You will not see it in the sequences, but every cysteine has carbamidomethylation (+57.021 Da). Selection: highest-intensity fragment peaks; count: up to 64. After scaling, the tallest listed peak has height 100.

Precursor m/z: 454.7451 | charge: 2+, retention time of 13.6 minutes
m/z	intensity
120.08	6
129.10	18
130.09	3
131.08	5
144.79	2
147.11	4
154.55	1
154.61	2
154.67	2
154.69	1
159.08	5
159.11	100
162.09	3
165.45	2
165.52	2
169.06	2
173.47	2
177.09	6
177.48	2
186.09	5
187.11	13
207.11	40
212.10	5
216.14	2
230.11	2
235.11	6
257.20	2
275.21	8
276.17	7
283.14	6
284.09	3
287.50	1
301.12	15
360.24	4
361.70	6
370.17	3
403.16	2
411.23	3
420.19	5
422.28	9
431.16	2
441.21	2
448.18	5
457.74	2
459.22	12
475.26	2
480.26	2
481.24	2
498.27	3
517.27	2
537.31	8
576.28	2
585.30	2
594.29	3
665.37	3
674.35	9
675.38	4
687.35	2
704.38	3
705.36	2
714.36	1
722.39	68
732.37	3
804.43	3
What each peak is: a2 = 159.11, y6 = 722.39, y1-H2O = 129.10, int GQD = 301.12, b2 = 187.11, y3 = 422.28, y4 = 537.31, y2 = 275.21, int FK = 276.17, y6^2 = 361.70, immonium F = 120.08, int GQ = 186.09, int GQDF = 448.18, y1 = 147.11, y7-NH3 = 804.43, y6-H2O = 704.38, y1-NH3 = 130.09, y7^2 = 411.23, y5 = 665.37, y6-NH3 = 705.36, a3 = 216.14, y2-H2O = 257.20
Suggested sequence: SVGQDFKK (prob. 99%)
Modifications: none | Molecular formula: C40H65N11O13 | Theoretical neutral mass: 907.4763 Da | Precursor mass error: -0.8 ppm | Explained intensity: 64% | Backbone bonds with an ion: 7 of 7 | Source protein: DNA-binding protein HU-alpha (hup, Q1Q4Q2) | Position in protein: 80-87 | Taxon: Kuenenia stuttgartiensis | Neutral mass: 907.476 Da

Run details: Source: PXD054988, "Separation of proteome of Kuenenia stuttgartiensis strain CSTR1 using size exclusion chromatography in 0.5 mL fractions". This one is from Candidatus Kuenenia stuttgartensis. Proteins were proteolysed with trypsin. Fragmentation by HCD; spectra measured on Orbitrap Fusion.